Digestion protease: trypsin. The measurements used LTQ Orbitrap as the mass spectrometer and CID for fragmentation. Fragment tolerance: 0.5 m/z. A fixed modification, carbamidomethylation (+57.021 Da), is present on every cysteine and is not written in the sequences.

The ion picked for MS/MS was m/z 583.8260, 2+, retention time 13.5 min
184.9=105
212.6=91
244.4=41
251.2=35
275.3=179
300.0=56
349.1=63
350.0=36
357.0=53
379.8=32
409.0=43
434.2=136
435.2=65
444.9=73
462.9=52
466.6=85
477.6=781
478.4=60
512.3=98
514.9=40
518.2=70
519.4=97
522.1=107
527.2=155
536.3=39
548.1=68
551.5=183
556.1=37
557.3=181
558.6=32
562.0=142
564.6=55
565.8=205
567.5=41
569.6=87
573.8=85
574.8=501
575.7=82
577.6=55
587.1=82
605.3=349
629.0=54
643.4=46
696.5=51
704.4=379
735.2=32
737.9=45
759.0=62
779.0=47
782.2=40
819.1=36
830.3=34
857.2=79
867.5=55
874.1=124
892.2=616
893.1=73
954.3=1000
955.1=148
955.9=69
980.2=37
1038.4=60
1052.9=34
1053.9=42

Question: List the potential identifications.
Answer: IVSYVGGTDKK (high)

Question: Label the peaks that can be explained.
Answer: 275.3 -> y2, 548.1 -> y5, 605.3 -> y6, 704.4 -> y7, 434.2 -> y8(2+), 954.3 -> y9, 477.6 -> y9(2+), 527.2 -> y10(2+), 300.0 -> b3, 562.0 -> b5, 892.2 -> b9, 587.1 -> y6-H2O, 184.9 -> a2, 574.8 -> parent-H2O(2+), 893.1 -> b9 iso1

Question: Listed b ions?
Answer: b3, b5 and b9.